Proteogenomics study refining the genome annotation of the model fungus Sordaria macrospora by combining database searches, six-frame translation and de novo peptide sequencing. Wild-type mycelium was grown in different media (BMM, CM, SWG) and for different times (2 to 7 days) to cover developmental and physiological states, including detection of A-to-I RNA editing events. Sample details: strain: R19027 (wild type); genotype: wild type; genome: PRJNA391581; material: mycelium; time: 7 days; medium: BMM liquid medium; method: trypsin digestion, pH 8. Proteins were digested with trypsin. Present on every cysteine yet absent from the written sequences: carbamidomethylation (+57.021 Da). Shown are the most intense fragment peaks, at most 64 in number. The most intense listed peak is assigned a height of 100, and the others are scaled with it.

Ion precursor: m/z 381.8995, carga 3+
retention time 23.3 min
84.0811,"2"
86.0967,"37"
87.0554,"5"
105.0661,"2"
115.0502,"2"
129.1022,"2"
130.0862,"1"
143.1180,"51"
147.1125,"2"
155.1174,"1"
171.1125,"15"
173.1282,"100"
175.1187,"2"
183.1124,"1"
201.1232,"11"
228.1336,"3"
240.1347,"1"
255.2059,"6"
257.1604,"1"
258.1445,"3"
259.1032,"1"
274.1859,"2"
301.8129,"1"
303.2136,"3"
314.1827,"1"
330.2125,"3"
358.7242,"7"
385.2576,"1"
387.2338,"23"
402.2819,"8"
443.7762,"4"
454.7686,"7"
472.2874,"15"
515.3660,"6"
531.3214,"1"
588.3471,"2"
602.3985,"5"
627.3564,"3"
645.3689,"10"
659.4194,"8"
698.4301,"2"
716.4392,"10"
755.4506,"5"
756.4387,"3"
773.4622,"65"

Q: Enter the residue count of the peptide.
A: Residues: 12.

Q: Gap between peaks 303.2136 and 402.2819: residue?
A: The gap equals 99.0683 and corresponds to valine (V), which has a residue mass of 99.0684.

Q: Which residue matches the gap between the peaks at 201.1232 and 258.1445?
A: The match is glycine (G): gap 57.0213, residue mass 57.0215.

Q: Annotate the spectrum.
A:
y1 147.1125
y2 303.2136
y3 402.2819
y4 515.3660
y5 602.3985
y6 659.4194
y6++ 330.2125
y7 716.4392
y7++ 358.7242
y8 773.4622
y8++ 387.2338
y9++ 443.7762
y10++ 472.2874
b2 201.1232
b3 258.1445
y1-H2O 129.1022
y1-NH3 130.0862
y3-NH3 385.2576
y7-H2O 698.4301
y8-H2O 755.4506
y8-NH3 756.4387
b2-H2O 183.1124
b3-H2O 240.1347
a2 173.1282
int GG-CO 87.0554
int GG 115.0502
int IG-CO 143.1180
int IG 171.1125
int GLG 228.1336
int GGGS 259.1032
imm. K-NH3 84.0811
imm. L/I 86.0967

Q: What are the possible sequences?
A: SIGLGGGSIVRK
P(correct): 0.99

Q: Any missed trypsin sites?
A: 1, after R11.

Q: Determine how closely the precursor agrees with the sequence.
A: From the calculated m/z, 381.8997, an error of -0.4 ppm follows.

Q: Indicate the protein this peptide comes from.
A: Hydantoinase (SMACR_01476, A0A8S8ZRW5), residues 348 to 359.